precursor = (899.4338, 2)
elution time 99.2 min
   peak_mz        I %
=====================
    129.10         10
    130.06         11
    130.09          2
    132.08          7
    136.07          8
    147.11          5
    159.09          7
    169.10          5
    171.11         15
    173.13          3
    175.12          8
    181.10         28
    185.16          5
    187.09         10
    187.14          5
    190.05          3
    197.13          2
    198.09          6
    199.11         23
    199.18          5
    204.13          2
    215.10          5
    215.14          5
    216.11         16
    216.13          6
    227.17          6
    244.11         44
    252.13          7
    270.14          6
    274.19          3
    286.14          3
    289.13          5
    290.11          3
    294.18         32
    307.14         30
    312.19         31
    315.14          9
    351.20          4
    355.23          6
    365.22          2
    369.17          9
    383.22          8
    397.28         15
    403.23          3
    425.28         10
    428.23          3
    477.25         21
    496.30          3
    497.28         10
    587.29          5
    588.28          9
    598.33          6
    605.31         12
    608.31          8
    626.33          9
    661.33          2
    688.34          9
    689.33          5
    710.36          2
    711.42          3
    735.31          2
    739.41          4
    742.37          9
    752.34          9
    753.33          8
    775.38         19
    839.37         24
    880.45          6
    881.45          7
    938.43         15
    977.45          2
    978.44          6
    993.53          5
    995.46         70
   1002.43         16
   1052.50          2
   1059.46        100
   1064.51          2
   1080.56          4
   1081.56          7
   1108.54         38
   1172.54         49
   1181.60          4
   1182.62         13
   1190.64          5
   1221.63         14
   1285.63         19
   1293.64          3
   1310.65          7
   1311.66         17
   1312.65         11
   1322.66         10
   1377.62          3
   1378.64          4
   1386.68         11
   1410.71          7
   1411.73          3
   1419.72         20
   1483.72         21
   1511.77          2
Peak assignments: y1 147.11; y2 307.14; y4 477.25; y5 605.31; y6 752.34; y7 839.37; y8 1002.43; y9 1059.46; y10 1172.54; y11 1285.63; y12 1386.68; y13 1483.72; y13^2+ 742.37; b2 244.11; b3 315.14; b6 626.33; b7 739.41; b13 1378.64; y1-H2O 129.10; y1-NH3 130.09; y2-H2O 289.13; y2-NH3 290.11; y5-NH3 588.28; y6-CH4SO 688.34; y6-NH3 735.31; y7-CH4SO 775.38; y8-CH4SO 938.43; y9-CH4SO 995.46; y10-CH4SO 1108.54; y11-CH4SO 1221.63; y13-CH4SO 1419.72; y13-CH4SO^2+ 710.36; b6-H2O 608.31; a2 216.11; int(AP) 169.10; int(IG) 171.11; int(PT-H2O) 181.10; int(TL-CO) 187.14; int(TL-H2O) 197.13; int(PT) 199.11; int(LI-CO) 199.18; int(TL) 215.14; int(LI) 227.17; int(APT-H2O) 252.13; int(APT) 270.14; int(PTL-H2O) 294.18; int(PTL) 312.19; int(PTLI) 425.28; imm(Y) 136.07; imm(W) 159.09
Best candidate: GWAPTLIGYSM[Oxidation]QGIC[Carbamidomethyl]K (prob. 0.99)
Formula: C80H124N20O23S2
Calculated mass: 1796.8590 Da
Mass error: -3.3 ppm
Backbone bonds with an ion: 14 of 15
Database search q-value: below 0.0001
Neutral mass: 1796.853 Da
Order not shown by the fragments: G1-W2

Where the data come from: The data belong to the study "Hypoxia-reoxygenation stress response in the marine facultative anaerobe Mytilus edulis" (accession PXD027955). The biological source of the sample is Mytilus edulis. The sample was digested using trypsin. Data were collected on Q Exactive.